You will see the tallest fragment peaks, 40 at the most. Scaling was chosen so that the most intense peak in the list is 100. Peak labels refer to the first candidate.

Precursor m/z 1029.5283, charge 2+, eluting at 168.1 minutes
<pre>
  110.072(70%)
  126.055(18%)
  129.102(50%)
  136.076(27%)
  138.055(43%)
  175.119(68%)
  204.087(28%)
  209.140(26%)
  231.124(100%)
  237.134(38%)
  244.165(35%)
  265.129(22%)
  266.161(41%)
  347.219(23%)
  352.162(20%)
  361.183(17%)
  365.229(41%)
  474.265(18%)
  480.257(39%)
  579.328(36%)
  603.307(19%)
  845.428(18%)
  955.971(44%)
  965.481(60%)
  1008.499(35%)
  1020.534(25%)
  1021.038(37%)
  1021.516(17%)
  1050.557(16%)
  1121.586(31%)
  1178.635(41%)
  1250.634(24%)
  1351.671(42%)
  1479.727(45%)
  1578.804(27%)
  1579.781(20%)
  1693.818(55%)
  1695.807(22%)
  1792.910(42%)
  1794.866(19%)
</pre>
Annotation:
H immonium 110.072
Y immonium 136.076
y1+ 175.119
internal HV-CO 209.140
internal HV 237.134
b2+ 266.161
b3-H2O+ 347.219
internal HVD 352.162
y3+ 361.183
b3+ 365.229
y4+ 474.265
b4+ 480.257
b5+ 579.328
y5+ 603.307
y7+ 845.428
y16++ 965.481
y8+ 1008.499
parent-H2O++ 1020.534
parent-H2O++ M+1 1021.038
b9+ 1050.557
y9+ 1121.586
y10+ 1250.634
y11+ 1351.671
y12+ 1479.727
y13+ 1578.804
y14+ 1693.818
y15+ 1792.910
Proposed peptides: {"KHVDVQTELYLEEIADR": 0.99}
Mods: none
Formula: C90H144N24O31
Calculated mass: 2057.0429 Da
Error: -0.4 ppm
Explained intensity: 67%
Cleavages seen: 14 of 16

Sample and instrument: The analysed material came from Homo sapiens. Sample details: material: ejaculated spermatozoa. Protease used: trypsin. Ions fragmented via HCD.